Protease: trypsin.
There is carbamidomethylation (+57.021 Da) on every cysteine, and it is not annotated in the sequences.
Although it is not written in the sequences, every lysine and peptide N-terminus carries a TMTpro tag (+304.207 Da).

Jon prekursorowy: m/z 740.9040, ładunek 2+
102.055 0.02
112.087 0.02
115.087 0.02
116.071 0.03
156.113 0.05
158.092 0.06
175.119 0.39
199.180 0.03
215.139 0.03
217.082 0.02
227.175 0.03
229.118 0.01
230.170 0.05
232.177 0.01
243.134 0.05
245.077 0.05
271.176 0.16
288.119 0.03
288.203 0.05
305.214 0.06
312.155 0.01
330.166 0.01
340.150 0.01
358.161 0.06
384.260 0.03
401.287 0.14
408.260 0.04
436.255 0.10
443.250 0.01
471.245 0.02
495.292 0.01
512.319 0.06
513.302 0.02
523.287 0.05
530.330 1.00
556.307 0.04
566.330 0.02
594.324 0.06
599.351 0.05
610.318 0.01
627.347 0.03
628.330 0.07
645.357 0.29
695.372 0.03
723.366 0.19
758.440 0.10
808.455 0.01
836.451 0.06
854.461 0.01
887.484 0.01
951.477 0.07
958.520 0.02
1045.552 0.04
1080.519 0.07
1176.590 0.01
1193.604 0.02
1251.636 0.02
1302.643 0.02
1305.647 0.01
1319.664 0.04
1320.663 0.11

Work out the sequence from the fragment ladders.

Precursor record: m/z 740.9040 | charge 2+ | neutral mass 1479.793 Da.

Series: y; read from: C-terminus; start: water plus a proton (19.018):
y1 175.119: +156.101 = R
y2 288.203: +113.084 = L/I
y3 401.287: +113.084 = L/I
y4 530.330: +129.043 = E
y5 645.357: +115.027 = possibly D
y6 758.440: +113.083 = L/I
y7 887.484: +129.044 = E
y8 958.520: +71.036 = A
y9 1045.552: +87.032 = S
Delta (MH+ - last y): 435.25 = M with the terminal +304.21

From the N-terminus, the b series, with one proton (1.007) as its origin:
b1 436.255: +435.248 = M with the terminal +304.21
b2 523.287: +87.032 = S
b3 594.324: +71.037 = A
b4 723.366: +129.042 = E
b5 836.451: +113.085 = L/I
b6 951.477: +115.026 = possibly D
b7 1080.519: +129.042 = E
b8 1193.604: +113.085 = L/I
The last b ion falls 269.19 short of MH+ minus water, which corresponds to maybe L/I + R; order not shown

That gives MSAEL<115.026>ELLR; these steps do not settle the rest. L is written for L/I.

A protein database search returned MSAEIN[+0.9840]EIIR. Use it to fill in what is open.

N[+0.9840] weighs 115.027, for the gap of 115.026.
The whole peptide comes to 1479.793 Da, against 1479.793 measured.

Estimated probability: 99%
Assignments: 175.119: y1; 288.203: y2; 401.287: y3; 530.330: y4; 645.357: y5; 758.440: y6; 887.484: y7; 958.520: y8; 1045.552: y9; 436.255: b1; 523.287: b2; 594.324: b3; 723.366: b4; 836.451: b5; 951.477: b6; 1080.519: b7; 1193.604: b8; 158.092: y1-NH3; 271.176: y2-NH3; 384.260: y3-NH3; 512.319: y4-H2O; 513.302: y4-NH3; 627.347: y5-H2O; 628.330: y5-NH3; 408.260: a1; 495.292: a2; 566.330: a3; 695.372: a4; 808.455: a5; 199.180: internal II-CO; 215.139: internal EI-CO; 217.082: internal N[+0.9840]E-CO; 227.175: internal II; 229.118: internal IN[+0.9840]; 243.134: internal EI; 245.077: internal N[+0.9840]E; 288.119: internal SAE; 340.150: internal EIN[+0.9840]-H2O; 358.161: internal EIN[+0.9840]; 471.245: internal IN[+0.9840]EI; 102.055: Imm-E; 112.087: Imm-R-NH3; 305.214: cleaved tag